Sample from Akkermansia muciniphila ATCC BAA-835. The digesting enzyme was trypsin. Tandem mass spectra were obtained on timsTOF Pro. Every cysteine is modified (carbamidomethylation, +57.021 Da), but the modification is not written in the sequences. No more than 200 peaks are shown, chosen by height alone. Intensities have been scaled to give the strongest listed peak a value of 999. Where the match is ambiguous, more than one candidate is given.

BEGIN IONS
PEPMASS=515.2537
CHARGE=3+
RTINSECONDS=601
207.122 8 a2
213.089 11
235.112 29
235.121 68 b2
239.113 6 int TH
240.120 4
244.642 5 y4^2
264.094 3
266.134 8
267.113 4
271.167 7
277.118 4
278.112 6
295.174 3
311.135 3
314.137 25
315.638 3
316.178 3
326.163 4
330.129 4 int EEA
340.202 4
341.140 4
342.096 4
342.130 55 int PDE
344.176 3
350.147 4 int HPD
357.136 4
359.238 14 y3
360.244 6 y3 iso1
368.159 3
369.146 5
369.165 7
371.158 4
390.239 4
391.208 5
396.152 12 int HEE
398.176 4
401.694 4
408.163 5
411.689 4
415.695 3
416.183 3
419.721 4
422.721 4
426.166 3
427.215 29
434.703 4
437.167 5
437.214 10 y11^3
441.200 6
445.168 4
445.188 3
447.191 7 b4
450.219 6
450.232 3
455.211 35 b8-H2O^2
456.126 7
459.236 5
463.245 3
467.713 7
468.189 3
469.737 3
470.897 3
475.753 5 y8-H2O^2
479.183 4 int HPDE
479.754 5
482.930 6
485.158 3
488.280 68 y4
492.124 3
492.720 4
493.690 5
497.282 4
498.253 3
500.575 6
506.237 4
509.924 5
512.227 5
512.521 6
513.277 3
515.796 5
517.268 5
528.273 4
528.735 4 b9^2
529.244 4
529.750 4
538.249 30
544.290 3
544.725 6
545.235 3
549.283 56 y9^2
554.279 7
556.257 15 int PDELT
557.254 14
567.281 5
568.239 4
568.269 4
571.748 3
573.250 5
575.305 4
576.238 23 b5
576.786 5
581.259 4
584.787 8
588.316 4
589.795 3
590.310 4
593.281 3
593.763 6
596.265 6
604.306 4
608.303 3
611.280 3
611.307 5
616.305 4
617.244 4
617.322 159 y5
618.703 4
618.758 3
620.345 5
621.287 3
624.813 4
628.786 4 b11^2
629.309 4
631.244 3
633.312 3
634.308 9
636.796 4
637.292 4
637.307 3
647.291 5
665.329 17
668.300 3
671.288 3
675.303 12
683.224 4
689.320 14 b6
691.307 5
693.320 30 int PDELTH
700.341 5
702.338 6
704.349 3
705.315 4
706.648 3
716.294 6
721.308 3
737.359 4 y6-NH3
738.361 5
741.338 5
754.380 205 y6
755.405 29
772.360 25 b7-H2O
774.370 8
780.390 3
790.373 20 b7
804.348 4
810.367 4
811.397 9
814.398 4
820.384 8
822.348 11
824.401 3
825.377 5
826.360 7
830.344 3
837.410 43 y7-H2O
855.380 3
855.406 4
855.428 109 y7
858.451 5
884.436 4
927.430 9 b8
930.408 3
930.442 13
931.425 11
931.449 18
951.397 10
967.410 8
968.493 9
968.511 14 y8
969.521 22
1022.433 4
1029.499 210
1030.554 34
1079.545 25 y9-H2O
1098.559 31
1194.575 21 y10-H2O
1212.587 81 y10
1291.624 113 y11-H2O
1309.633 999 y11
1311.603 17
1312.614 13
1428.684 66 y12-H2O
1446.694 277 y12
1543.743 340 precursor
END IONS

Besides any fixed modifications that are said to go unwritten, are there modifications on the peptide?
Negative.

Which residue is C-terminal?
Arginine, written R.

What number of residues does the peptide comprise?
It contains 13 residues.

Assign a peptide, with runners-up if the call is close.
PHPDELTHEEALR
Chance of being right: 0.99